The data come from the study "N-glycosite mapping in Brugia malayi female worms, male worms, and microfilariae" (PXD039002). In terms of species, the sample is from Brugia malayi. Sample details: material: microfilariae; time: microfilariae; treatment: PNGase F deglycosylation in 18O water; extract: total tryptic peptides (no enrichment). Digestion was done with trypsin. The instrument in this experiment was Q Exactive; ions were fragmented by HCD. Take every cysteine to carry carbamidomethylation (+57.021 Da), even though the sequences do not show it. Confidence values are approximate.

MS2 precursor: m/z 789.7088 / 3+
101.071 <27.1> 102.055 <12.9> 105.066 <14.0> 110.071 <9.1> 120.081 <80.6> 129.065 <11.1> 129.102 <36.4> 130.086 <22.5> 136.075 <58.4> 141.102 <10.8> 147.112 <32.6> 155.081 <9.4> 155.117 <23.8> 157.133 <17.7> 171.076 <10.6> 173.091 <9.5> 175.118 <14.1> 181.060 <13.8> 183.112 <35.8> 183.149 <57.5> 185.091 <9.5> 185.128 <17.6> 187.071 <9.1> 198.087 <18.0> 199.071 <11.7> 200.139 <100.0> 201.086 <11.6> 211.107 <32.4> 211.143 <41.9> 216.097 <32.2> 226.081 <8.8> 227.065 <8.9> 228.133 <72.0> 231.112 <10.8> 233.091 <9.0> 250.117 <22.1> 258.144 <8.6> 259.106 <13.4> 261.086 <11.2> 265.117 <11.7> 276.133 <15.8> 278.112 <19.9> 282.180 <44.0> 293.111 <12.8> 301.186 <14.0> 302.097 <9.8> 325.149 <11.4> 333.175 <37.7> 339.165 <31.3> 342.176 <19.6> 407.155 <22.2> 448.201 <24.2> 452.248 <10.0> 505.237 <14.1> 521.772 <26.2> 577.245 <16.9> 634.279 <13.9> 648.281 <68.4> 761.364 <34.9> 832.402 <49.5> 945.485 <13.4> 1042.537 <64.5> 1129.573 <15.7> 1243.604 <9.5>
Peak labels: 101.071: immonium Q, 102.055: immonium E, 120.081: immonium F, 129.102: y1-H2O, 130.086: y1-NH3, 136.075: immonium Y, 147.112: y1, 157.133: int(LA-CO), 173.091: int(AE-CO), 183.149: int(PL-CO), 185.091: int(SP), 185.128: int(LA), 187.071: int(GE), 198.087: int(QS-H2O), 200.139: a2, 201.086: int(AE), 211.107: b2-NH3, 211.143: int(PL), 216.097: int(QS), 228.133: b2, 250.117: int(NY-CO), 258.144: y2-H2O, 265.117: int(YE-CO), 276.133: int(FQ), 278.112: int(NY), 282.180: int(PLA), 293.111: int(YE), 302.097: int(EDG), 325.149: b3-NH3, 333.175: y3, 342.176: b3, 407.155: int(NYE), 448.201: y4, 505.237: b4, 521.772: y10^2+, 577.245: y5, 634.279: b5, 648.281: y6, 761.364: y7, 832.402: y8, 945.485: y9, 1042.537: y10, 1129.573: y11, 1243.604: y12
Candidates, best first:
1. NLNYEFQSQNSPLAIAEDGEK, 0.99
PTMs: none | Monoisotopic mass: 2366.1026 Da | Explained intensity: 82% | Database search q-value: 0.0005 | Measured neutral mass: 2366.105 Da